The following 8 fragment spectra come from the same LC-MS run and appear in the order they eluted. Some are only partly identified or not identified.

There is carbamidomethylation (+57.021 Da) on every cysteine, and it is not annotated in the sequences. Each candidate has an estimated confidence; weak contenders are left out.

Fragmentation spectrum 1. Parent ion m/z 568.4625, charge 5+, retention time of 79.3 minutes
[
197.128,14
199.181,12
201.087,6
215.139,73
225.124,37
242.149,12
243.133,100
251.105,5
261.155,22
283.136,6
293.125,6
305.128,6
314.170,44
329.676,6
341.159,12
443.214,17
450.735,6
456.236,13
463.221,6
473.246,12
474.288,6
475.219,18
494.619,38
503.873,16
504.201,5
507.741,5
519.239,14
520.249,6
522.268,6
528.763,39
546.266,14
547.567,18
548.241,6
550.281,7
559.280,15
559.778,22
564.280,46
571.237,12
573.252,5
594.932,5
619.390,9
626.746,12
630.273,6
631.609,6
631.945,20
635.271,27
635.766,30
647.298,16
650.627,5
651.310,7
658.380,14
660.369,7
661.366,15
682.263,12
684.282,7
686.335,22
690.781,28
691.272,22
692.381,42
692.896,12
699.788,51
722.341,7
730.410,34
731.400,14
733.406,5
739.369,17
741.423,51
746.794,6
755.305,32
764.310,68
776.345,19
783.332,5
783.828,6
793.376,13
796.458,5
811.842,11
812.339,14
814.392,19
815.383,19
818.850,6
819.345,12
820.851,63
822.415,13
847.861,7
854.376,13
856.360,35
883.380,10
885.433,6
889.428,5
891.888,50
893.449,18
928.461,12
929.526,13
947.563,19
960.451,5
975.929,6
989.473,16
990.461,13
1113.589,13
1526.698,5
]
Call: LEAEKDELQAALEEAEAALEQEENK with a calcium ion in place of two protons (+37.947 Da); the site is not settled (confidence 90%)
Observed mass: 2837.276 Da
Explained peaks: 201.087 -> int EA, 215.139 -> a2, 225.124 -> b2-H2O, 242.149 -> int LQ, 243.133 -> b2, 261.155 -> y2, 314.170 -> b3, 443.214 -> b4, 507.741 -> y9-NH3²⁺, 519.239 -> y4, 520.249 -> b9-NH3²⁺, 528.763 -> b9²⁺, 564.280 -> b10²⁺, 626.746 -> y11-NH3²⁺, 630.273 -> y5-NH3, 635.271 -> y11²⁺, 647.298 -> y5, 686.335 -> b6, 690.781 -> y12-H2O²⁺, 691.272 -> y12-NH3²⁺, 699.788 -> y12²⁺, 755.305 -> y13-H2O²⁺, 764.310 -> y13²⁺, 776.345 -> y6, 811.842 -> y14-H2O²⁺, 812.339 -> y14-NH3²⁺, 815.383 -> b7, 820.851 -> y14²⁺, 847.861 -> y15-NH3²⁺, 856.360 -> y15²⁺, 883.380 -> y16-NH3²⁺, 889.428 -> y7, 891.888 -> y16²⁺, 928.461 -> b8

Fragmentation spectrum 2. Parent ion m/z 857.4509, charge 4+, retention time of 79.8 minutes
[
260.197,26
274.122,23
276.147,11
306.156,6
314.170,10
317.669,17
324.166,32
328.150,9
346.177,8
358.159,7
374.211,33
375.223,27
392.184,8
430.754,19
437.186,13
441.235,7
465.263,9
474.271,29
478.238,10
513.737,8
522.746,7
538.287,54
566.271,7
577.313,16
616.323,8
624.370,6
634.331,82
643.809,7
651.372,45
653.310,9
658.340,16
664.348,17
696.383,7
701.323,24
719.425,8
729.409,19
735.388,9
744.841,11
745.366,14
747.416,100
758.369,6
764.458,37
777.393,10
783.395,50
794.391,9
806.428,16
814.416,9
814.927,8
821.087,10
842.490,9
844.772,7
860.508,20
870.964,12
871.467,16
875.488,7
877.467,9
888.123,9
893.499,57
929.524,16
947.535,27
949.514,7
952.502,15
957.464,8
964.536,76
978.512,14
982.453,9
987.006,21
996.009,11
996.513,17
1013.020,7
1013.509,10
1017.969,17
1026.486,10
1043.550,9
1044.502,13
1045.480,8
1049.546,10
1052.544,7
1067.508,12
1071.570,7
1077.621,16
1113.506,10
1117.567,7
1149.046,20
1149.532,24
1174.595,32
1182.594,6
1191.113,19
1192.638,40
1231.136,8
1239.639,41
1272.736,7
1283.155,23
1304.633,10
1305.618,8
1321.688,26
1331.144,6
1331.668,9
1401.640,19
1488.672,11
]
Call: HSVPGVGLISPPPHHDIYSIEDLAELIYDLK selected as M+2 (confidence 99%)
Bond coverage: 22 of 30 | Observed mass: 3425.774 Da (M+2 peak) | Order not fixed by the main ion series: H1-V3, P4-G5, P12-D16, L30-K31
Explained peaks: 260.197 -> y2, 306.156 -> b3-H2O, 314.170 -> int LAE, 317.669 -> b7²⁺, 324.166 -> b3, 358.159 -> int IED, 374.211 -> b8²⁺, 375.223 -> y3, 392.184 -> int DIY, 430.754 -> b9²⁺, 465.263 -> b10-H2O²⁺, 474.271 -> b10²⁺, 478.238 -> b5, 538.287 -> y4, 577.313 -> b6, 616.323 -> b7-H2O, 634.331 -> b7, 651.372 -> y5, 664.348 -> b19³⁺, 719.425 -> a8, 729.409 -> b8-H2O, 747.416 -> b8, 764.458 -> y6, 783.395 -> b22³⁺, 814.416 -> b16²⁺, 821.087 -> b23³⁺, 842.490 -> b9-H2O, 844.772 -> b24³⁺, 860.508 -> b9, 870.964 -> b17²⁺, 871.467 -> b17²⁺ iso1, 875.488 -> y7-H2O, 893.499 -> y7, 929.524 -> b10-H2O, 947.535 -> b10, 952.502 -> b18²⁺, 964.536 -> y8, 987.006 -> b19-H2O²⁺, 996.009 -> b19²⁺, 996.513 -> b19²⁺ iso1, 1043.550 -> b20-H2O²⁺, 1052.544 -> b20²⁺, 1077.621 -> y9, 1174.595 -> b22²⁺, 1182.594 -> y20-NH3²⁺, 1191.113 -> y20²⁺, 1192.638 -> y10, 1231.136 -> b23²⁺, 1239.639 -> y21²⁺, 1283.155 -> y22²⁺, 1321.688 -> y11

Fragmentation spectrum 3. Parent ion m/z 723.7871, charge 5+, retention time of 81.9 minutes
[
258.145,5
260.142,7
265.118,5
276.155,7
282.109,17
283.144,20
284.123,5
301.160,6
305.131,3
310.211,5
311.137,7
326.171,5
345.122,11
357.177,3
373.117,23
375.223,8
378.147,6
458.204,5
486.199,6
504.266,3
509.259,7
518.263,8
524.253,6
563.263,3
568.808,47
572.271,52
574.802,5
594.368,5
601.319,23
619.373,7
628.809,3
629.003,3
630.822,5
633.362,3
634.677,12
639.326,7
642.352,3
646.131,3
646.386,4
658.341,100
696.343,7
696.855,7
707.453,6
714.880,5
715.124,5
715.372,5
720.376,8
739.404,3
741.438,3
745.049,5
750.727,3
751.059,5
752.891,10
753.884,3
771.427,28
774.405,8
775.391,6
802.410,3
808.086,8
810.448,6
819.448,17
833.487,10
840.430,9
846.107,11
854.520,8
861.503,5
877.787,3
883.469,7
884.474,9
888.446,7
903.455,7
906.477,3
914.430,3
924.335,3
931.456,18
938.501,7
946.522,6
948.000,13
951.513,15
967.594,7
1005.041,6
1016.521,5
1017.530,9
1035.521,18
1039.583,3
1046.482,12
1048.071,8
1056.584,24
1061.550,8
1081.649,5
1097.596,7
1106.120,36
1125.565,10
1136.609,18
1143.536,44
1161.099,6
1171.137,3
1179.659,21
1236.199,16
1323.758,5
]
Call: YTMKPVVSELENLLQRPIVFLPDCIGPEVEK selected as M+1 (confidence 99%)
Bond coverage: 23 of 30 | Observed mass: 3613.899 Da (M+1 peak) | Order not fixed by the main ion series: Y1-T2, M3-K4, P5-V6, L14-R16, P17-I18, E30-K31
Explained peaks: 258.145 -> y2-H2O, 260.142 -> int MK, 265.118 -> b2, 276.155 -> y2, 284.123 -> int GPE, 301.160 -> y5²⁺, 310.211 -> int PIV, 326.171 -> int LPD, 357.177 -> int LEN, 373.117 -> int PDC, 375.223 -> y3, 378.147 -> b3-H2O, 486.199 -> int LPDC, 504.266 -> y4, 509.259 -> b9-H2O²⁺, 518.263 -> b9²⁺, 524.253 -> b4, 563.263 -> y10-H2O²⁺, 572.271 -> y10²⁺, 574.802 -> b10²⁺, 601.319 -> y5, 628.809 -> y11²⁺, 634.677 -> b16³⁺, 639.326 -> b11²⁺, 658.341 -> y6, 696.343 -> b12²⁺, 720.376 -> b6, 752.891 -> b13²⁺, 771.427 -> y7, 802.410 -> b7-NH3, 819.448 -> b7, 906.477 -> b8, 914.430 -> y8-NH3, 931.456 -> y8, 951.513 -> b16²⁺, 1035.521 -> b9, 1046.482 -> y9, 1048.071 -> b18-NH3²⁺, 1056.584 -> b18²⁺, 1097.596 -> b19-NH3²⁺, 1106.120 -> b19²⁺, 1143.536 -> y10, 1171.137 -> b20-NH3²⁺, 1179.659 -> b20²⁺, 1236.199 -> b21²⁺

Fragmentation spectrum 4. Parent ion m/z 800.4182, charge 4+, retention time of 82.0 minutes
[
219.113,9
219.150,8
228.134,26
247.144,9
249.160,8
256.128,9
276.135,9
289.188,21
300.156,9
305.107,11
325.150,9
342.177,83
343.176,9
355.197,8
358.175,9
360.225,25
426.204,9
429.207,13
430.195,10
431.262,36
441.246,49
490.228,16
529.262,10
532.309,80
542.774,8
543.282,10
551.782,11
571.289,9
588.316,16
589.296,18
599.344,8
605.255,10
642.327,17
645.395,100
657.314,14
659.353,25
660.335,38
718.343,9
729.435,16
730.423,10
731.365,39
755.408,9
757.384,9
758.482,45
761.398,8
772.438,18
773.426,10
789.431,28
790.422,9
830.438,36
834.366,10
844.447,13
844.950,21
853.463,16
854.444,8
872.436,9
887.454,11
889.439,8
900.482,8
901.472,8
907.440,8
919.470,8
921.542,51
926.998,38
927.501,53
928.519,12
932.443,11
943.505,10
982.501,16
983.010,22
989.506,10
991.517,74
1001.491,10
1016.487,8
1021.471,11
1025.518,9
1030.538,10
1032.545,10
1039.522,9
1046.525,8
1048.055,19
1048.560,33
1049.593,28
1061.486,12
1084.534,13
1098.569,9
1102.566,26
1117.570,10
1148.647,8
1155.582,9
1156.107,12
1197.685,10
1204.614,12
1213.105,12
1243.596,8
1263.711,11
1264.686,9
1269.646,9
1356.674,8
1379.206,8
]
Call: NVQVFALDNTIEFQGEKDVQYLLTAAAAK selected as M+2 (confidence 99%)
Bond coverage: 21 of 28 | Observed mass: 3197.644 Da (M+2 peak) | Order not fixed by the main ion series: N1-Q3, G15-K17, D18-V19, A27-K29
Explained peaks: 219.113 -> int FA, 219.150 -> int VF-CO, 228.134 -> int VQ, 247.144 -> int VF, 276.135 -> int FQ, 289.188 -> y3, 300.156 -> int ALD, 325.150 -> b3-NH3, 342.177 -> b3, 360.225 -> y4, 430.195 -> int GEKD, 431.262 -> y5, 441.246 -> b4, 532.309 -> y6, 571.289 -> b5-NH3, 588.316 -> b5, 642.327 -> b6-NH3, 645.395 -> y7, 659.353 -> b6, 755.408 -> b7-NH3, 758.482 -> y8, 772.438 -> b7, 789.431 -> y15²⁺, 844.447 -> y16-H2O²⁺, 844.950 -> y16-NH3²⁺, 853.463 -> y16²⁺, 887.454 -> b8, 919.470 -> y25³⁺, 921.542 -> y9, 926.998 -> y17²⁺, 927.501 -> y17²⁺ iso1, 982.501 -> y18-H2O²⁺, 983.010 -> y18-NH3²⁺, 991.517 -> y18²⁺, 1001.491 -> b9, 1016.487 -> b18-NH3²⁺, 1048.055 -> y19²⁺, 1048.560 -> y19²⁺ iso1, 1049.593 -> y10, 1084.534 -> b10-H2O, 1098.569 -> y20²⁺, 1102.566 -> b10, 1155.582 -> y21²⁺, 1204.614 -> y22-NH3²⁺, 1213.105 -> y22²⁺, 1263.711 -> y12, 1269.646 -> y23²⁺

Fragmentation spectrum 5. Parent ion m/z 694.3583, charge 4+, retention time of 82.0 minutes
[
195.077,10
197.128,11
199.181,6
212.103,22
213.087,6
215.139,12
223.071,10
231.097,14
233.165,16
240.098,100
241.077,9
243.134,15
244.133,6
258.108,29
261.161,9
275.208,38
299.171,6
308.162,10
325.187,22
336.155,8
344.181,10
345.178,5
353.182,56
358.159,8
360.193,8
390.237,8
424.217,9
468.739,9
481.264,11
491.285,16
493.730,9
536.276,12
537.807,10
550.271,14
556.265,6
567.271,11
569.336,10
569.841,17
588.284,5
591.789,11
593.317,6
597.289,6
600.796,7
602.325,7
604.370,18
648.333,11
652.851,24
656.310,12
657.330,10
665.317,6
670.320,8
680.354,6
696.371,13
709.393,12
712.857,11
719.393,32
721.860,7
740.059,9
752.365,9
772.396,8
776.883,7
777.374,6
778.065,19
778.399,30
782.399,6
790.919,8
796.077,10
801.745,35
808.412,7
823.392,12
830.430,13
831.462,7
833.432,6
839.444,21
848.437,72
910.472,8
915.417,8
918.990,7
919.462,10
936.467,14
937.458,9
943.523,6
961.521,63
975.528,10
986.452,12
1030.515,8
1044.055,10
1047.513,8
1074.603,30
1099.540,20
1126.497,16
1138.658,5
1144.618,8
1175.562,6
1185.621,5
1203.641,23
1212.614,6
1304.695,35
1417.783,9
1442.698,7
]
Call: EQLANMHIQQYLTELLEDLTDKK selected as M+1 (confidence 99%)
Bond coverage: 19 of 22 | Observed mass: 2773.404 Da (M+1 peak) | Order not fixed by the main ion series: E1-Q2
Explained peaks: 197.128 -> int LT-H2O, 213.087 -> int TE-H2O, 215.139 -> int LT, 231.097 -> int TE, 240.098 -> b2-H2O, 243.134 -> int EL, 258.108 -> b2, 275.208 -> y2, 299.171 -> int LAN, 344.181 -> int LTE, 345.178 -> int TDK, 353.182 -> b3-H2O, 358.159 -> int LED, 390.237 -> y3, 424.217 -> b4-H2O, 481.264 -> y8²⁺, 491.285 -> y4, 537.807 -> y9²⁺, 556.265 -> b5, 588.284 -> b10-H2O²⁺, 593.317 -> y10-H2O²⁺, 597.289 -> b10²⁺, 602.325 -> y10²⁺, 604.370 -> y5, 652.851 -> y11²⁺, 696.371 -> y17³⁺, 709.393 -> y12²⁺, 719.393 -> y6, 740.059 -> y18³⁺, 776.883 -> b13-H2O²⁺, 777.374 -> b13-NH3²⁺, 778.065 -> y19³⁺, 778.399 -> y19³⁺ iso1, 790.919 -> y13²⁺, 801.745 -> y20³⁺, 830.430 -> y7-H2O, 839.444 -> y21³⁺, 848.437 -> y7, 910.472 -> y15-NH3²⁺, 918.990 -> y15²⁺, 937.458 -> b8, 961.521 -> y8, 975.528 -> y16²⁺, 1044.055 -> y17²⁺, 1047.513 -> b9-H2O, 1074.603 -> y9, 1175.562 -> b10-H2O, 1203.641 -> y10, 1304.695 -> y11, 1417.783 -> y12

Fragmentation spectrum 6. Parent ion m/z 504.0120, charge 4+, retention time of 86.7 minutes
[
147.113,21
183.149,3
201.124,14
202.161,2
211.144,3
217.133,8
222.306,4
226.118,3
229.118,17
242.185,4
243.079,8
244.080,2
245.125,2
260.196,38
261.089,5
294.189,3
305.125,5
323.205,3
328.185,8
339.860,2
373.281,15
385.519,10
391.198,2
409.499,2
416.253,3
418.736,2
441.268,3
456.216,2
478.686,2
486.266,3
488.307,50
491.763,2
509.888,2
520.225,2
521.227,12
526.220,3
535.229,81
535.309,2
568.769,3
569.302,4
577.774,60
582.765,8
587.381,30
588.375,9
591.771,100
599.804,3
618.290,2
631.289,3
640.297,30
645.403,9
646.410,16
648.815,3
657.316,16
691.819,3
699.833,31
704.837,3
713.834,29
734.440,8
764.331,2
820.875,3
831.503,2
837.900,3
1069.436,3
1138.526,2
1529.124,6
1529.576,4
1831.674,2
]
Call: LPQFTIDSEIPFVDILK and a calcium ion in place of two protons (+37.947 Da), position not fixed by the fragments (confidence 90%)
Observed mass: 2012.019 Da
Explained peaks: 147.113 -> y1, 183.149 -> a2, 211.144 -> b2, 242.185 -> y2-H2O, 260.196 -> y2, 294.189 -> y5²⁺, 328.185 -> int VDI, 373.281 -> y3, 416.253 -> y7²⁺, 441.268 -> int VDIL, 486.266 -> b4, 488.307 -> y4, 569.302 -> b5-H2O, 587.381 -> y5, 599.804 -> y10²⁺, 648.815 -> y11-NH3²⁺, 657.316 -> y11²⁺, 734.440 -> y6, 831.503 -> y7, 1069.436 -> b9

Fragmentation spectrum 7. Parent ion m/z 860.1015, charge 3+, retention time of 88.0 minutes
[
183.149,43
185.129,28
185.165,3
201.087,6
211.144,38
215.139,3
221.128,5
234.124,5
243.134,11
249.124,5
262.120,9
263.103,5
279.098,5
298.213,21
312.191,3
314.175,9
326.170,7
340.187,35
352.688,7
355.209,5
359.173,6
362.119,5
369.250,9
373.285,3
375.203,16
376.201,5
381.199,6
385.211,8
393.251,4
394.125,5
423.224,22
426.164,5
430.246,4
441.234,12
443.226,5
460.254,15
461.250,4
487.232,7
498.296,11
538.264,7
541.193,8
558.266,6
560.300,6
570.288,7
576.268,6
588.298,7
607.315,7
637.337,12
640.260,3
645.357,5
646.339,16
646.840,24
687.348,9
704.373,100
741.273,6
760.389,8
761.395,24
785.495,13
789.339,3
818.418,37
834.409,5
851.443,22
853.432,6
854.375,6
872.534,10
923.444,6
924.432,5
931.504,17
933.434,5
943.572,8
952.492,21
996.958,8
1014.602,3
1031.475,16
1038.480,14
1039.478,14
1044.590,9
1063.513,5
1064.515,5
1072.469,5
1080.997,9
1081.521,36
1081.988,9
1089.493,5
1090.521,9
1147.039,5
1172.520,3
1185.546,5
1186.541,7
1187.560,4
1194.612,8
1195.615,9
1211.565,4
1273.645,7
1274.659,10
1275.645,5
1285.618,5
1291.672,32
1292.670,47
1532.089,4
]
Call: AILAEFDYDFVPLETFPFNQAK selected as M+3 (confidence 99%)
Bond coverage: 17 of 21 | Observed mass: 2577.283 Da (M+3 peak) | Order not fixed by the main ion series: A1-I2, N19-K22
Explained peaks: 183.149 -> int PL-CO, 185.129 -> b2, 201.087 -> int AE, 211.144 -> int PL, 215.139 -> int LE-CO, 221.128 -> int TF-CO, 234.124 -> int FN-CO, 243.134 -> int LE, 249.124 -> int TF, 262.120 -> int FN, 263.103 -> int FD, 279.098 -> int DY, 298.213 -> b3, 340.187 -> int PLE, 352.688 -> y6²⁺, 359.173 -> int PFN, 369.250 -> b4, 394.125 -> int DYD, 426.164 -> int FDY, 441.234 -> int PLET, 443.226 -> y4-NH3, 460.254 -> y4, 487.232 -> int PFNQ, 498.296 -> b5, 541.193 -> int FDYD, 558.266 -> int PFNQA, 607.315 -> y5, 637.337 -> y11-H2O²⁺, 645.357 -> b6, 646.339 -> y11²⁺, 646.840 -> y11²⁺ iso1, 687.348 -> y6-NH3, 704.373 -> y6, 760.389 -> b7, 761.395 -> b7 iso1, 834.409 -> y7-NH3, 851.443 -> y7, 923.444 -> b8, 952.492 -> y8, 1038.480 -> b9, 1039.478 -> b9 iso1, 1063.513 -> y9-H2O, 1064.515 -> y9-NH3, 1081.521 -> y9, 1185.546 -> b10, 1186.541 -> b10 iso1, 1187.560 -> y20-NH3²⁺, 1194.612 -> y10, 1195.615 -> y10 iso1, 1273.645 -> y11-H2O, 1274.659 -> y11-H2O iso1, 1291.672 -> y11, 1292.670 -> y11 iso1

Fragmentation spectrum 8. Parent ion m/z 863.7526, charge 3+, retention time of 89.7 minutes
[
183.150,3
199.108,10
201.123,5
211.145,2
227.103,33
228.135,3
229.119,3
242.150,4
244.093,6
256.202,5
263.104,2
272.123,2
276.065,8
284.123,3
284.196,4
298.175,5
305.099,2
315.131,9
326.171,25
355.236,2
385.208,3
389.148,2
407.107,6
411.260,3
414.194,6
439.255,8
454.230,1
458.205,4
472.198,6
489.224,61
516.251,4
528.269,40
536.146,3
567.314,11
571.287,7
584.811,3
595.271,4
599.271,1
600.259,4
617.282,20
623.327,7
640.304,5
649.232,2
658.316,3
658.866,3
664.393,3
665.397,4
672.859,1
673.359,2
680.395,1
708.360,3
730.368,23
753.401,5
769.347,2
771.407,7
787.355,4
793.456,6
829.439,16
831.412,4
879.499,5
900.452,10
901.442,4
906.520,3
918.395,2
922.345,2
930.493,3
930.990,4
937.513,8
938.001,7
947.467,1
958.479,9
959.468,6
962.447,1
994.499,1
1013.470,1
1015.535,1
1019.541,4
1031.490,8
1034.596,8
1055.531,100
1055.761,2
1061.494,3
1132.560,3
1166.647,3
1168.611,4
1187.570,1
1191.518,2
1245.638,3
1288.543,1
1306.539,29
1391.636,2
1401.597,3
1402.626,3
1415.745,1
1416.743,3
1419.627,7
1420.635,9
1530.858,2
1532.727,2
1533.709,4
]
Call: DQAVCGSCWAFGTIGALEGSLFLK selected as M+2 (confidence 45%)
Observed mass: 2588.236 Da (M+2 peak)
Explained peaks: 244.093 -> b2, 315.131 -> b3, 414.194 -> b4, 664.393 -> y6, 665.397 -> y6 iso1, 793.456 -> y7, 906.520 -> y8, 1034.596 -> y10

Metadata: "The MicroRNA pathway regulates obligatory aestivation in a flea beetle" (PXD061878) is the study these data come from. organism=Psylliodes chrysocephalus. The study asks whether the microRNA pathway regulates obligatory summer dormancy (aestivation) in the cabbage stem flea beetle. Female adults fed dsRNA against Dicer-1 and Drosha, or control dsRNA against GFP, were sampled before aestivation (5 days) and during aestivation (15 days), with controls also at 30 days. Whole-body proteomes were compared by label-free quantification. Sample conditions: material: whole body, adult females (pool of 4). Peptides were produced with trypsin as the protease. Spectra were acquired by HCD fragmentation; the instrument was Q Exactive.